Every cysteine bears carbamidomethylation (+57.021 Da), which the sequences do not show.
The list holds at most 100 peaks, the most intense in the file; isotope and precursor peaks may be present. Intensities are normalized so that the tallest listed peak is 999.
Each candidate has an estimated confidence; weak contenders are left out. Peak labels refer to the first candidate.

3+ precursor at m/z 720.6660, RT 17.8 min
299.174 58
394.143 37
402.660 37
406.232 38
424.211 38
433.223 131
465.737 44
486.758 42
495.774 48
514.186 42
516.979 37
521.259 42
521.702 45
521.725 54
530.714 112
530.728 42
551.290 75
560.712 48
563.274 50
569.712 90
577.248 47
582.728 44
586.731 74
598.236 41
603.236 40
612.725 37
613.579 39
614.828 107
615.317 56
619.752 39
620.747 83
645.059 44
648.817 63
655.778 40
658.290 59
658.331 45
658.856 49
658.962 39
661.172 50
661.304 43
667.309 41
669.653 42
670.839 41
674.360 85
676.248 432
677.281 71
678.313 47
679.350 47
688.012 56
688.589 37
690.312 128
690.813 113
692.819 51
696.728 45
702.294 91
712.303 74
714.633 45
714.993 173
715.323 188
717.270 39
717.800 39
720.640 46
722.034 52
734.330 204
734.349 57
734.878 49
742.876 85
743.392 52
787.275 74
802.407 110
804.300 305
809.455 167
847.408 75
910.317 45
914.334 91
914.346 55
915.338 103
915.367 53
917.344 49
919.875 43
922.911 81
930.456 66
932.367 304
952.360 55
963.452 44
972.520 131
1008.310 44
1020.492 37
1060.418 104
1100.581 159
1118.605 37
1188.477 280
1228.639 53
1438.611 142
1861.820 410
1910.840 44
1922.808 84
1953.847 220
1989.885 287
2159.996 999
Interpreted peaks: 972.520 (y(8)), 486.758 (y(8) 2+), 1100.581 (y(9)), 615.317 (y(10) 2+), 1060.418 (b(8)), 530.714 (b(8) 2+), 1188.477 (b(9)), 734.330 (b(6)-H3PO4), 914.346 (b(7)-NH3), 521.702 (b(8)-H2O 2+), 717.270 (b(11)-NH3 2+), 688.012 (precursor-H3PO4 3+), 714.993 (precursor-NH3 3+), 2159.996 (precursor), 715.323 (precursor-NH3 3+ isotope)
Match: S[Phospho]RLLDS[Phospho]VEQDFHLEIAK (confidence 0.90)
Mods: phosphorylation on S1 and phosphorylation on S6; Chemical formula: C88H144N24O35P2; Calculated monoisotopic mass: 2158.9701 Da; Error: +2.8 ppm; Bond coverage: 3 of 16; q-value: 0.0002; Neutral mass: 2158.976 Da

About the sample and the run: Organism of origin: Homo sapiens. Sample conditions: strain: HEK293T; material: cell lysate; extract: TiO2 phosphopeptide enrichment. Protein cleavage by trypsin.